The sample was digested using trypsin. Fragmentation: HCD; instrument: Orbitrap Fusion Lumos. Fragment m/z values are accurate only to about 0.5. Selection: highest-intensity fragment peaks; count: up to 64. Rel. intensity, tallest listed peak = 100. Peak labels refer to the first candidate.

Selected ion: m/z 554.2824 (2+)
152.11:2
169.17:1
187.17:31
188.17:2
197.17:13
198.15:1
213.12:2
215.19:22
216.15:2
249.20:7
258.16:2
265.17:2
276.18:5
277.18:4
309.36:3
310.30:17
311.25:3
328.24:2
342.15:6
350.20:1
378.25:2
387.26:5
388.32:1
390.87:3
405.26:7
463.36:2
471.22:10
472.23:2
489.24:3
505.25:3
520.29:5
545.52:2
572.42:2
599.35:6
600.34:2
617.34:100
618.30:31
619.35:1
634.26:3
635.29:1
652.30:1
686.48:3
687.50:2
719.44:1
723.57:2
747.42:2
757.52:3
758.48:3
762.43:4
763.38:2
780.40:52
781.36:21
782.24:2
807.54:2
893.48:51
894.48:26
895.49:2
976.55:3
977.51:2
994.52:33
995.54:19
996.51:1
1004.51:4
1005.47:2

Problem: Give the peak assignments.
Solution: 276.18 y2 +EK, 405.26 y3 +E, 520.29 y4 +D, 617.34 y5 +P, 309.36 y5++, 780.40 y6 +Y, 390.87 y6++, 893.48 y7 +L, 994.52 y8 +T, 215.19 b2 +IT, 258.16 y2-H2O, 387.26 y3-H2O, 599.35 y5-H2O, 762.43 y6-H2O, 976.55 y8-H2O, 197.17 b2-H2O, 310.30 b3-H2O, 187.17 a2, 463.36 a4, 545.52 p-H2O++, 388.32 y3-H2O isotope, 618.30 y5 isotope, 781.36 y6 isotope, 894.48 y7 isotope, 995.54 y8 isotope

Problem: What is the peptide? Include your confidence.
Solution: ITLYPDEEK
Match probability: 0.99